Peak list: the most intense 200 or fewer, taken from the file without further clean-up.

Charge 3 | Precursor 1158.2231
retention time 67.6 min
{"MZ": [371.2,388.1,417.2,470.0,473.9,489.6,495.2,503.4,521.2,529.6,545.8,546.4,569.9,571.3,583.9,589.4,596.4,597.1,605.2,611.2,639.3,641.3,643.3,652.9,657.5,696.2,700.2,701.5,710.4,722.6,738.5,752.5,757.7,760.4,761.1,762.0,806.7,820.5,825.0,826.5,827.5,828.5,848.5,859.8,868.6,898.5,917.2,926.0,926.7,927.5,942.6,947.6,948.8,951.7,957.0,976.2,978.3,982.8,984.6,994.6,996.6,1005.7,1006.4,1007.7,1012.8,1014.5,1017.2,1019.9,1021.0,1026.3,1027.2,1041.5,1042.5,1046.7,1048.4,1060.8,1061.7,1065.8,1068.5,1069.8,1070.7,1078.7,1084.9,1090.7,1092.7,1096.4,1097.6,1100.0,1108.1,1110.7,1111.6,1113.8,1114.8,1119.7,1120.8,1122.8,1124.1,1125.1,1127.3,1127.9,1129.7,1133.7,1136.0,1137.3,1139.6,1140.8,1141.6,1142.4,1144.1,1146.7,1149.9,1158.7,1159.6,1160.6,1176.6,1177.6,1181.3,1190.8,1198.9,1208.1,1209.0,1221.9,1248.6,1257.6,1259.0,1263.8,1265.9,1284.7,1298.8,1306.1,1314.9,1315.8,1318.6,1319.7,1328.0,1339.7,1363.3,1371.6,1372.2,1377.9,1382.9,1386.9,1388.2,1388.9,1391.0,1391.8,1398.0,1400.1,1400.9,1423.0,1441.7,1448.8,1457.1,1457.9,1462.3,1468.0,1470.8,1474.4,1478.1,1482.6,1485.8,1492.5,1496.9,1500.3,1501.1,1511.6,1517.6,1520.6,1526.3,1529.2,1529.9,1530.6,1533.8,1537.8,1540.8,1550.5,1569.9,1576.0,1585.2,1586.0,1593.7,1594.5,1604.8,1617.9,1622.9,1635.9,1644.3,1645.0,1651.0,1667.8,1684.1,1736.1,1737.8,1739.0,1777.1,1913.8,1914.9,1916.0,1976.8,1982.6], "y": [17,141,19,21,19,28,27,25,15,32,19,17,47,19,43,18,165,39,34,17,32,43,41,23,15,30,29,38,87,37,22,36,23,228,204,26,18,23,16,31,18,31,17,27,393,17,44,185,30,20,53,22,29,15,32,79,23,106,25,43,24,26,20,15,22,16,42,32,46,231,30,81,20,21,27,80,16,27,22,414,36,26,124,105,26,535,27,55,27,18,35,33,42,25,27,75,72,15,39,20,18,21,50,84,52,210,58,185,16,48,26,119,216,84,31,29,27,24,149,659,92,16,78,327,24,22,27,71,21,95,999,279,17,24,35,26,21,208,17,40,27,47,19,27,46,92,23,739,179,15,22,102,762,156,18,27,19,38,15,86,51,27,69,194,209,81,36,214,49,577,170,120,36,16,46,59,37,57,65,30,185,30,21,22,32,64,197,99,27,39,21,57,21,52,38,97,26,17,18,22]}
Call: SVTEGSNGIDVIYSSLDTDTNITSTQTAVDGRR
P(correct): 99%
Close rivals: none
Theoretical neutral mass: 3471.6601 Da; Error: -3.6 ppm; Intensity explained: 50%; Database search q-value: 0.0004; Taxon: Butyrivibrio fibrisolvens; Precursor neutral mass: 3471.647 Da
Interpreted peaks:
1090.7  y10
596.4  y11++
760.4  y14++
868.6  y16++
926.0  y17++
982.8  y18++
1026.3  y19++
1069.8  y20++
1208.1  y22++
1257.6  y23++
1314.9  y24++
1371.6  y25++
1400.1  y26++
1457.1  y27++
1500.3  y28++
1529.2  y29++
1593.7  y30++
1644.3  y31++
1096.4  y31+++
1622.9  b16
1737.8  b17
1084.9  b21++
1041.5  b11-H2O
1391.8  b27-H2O++
388.1  y3 or y7++
1198.9  y22-H2O++ or y22-NH3++
1306.1  y24-NH3++ or y24-H2O++
1042.5  b11-H2O iso1

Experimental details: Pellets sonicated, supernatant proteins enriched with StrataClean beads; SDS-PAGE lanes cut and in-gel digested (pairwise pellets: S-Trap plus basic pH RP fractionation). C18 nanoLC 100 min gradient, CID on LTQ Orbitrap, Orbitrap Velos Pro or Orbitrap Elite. Protein cleavage by trypsin. The data were collected using CID fragmentation. The fragment scans are low resolution (about ±0.5 m/z).